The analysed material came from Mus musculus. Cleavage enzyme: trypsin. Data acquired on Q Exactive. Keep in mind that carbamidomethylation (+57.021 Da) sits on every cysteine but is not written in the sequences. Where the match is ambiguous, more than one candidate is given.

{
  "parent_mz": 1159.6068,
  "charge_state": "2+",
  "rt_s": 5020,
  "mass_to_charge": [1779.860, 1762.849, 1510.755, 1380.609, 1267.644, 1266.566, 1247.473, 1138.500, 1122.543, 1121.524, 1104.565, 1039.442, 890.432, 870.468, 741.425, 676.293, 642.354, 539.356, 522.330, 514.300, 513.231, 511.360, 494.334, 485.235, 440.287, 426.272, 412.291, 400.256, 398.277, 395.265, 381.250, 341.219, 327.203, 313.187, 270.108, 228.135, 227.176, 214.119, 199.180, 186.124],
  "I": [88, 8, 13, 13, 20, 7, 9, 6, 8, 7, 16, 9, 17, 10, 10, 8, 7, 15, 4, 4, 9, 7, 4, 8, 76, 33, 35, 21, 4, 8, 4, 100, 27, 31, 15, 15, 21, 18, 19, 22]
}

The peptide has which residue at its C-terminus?
Residue: lysine (K).

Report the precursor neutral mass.
With 1.00728 as the proton mass, (m/z − 1.00728) × 2 = 2317.199 Da.

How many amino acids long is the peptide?
22 residues in total.

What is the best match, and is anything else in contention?
IINVVPGDSGVYSFEVQNPVGK [0.99]

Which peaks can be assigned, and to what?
{"186.124": "y2-H2O", "199.180": "a2", "214.119": "int. NV", "227.176": "b2", "228.135": "int. IN", "270.108": "int. PGD", "313.187": "int. NVV", "327.203": "int. INV", "341.219": "b3", "400.256": "y4", "412.291": "a4", "426.272": "int. INVV", "440.287": "b4", "511.360": "a5", "513.231": "int. PGDSGV", "514.300": "y5", "522.330": "b5-NH3", "539.356": "b5", "642.354": "y6", "741.425": "y7", "870.468": "y8", "890.432": "y17(2+)", "1104.565": "y10", "1267.644": "y11", "1510.755": "y14", "1779.860": "y17"}

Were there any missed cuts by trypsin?
None present.

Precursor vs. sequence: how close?
A theoretical m/z of 1159.6050 puts the error at +1.6 ppm.

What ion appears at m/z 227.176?
mz=227.176; ion=b2; description=the first 2 residues (II), charge 1+